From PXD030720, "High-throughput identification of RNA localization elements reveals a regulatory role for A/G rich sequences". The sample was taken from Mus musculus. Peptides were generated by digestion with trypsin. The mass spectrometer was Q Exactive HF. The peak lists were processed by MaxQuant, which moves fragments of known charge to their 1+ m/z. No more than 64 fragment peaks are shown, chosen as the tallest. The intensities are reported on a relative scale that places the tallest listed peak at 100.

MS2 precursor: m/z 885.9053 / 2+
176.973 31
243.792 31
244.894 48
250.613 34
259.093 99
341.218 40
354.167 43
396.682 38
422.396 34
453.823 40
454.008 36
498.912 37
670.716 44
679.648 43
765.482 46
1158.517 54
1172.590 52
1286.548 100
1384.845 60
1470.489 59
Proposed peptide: EELLENEDEQNSPPK, low
Observed mass: 1769.796 Da
Assigned peaks: 259.093 = b2, 341.218 = y3, 354.167 = b3-H2O, 1286.548 = y11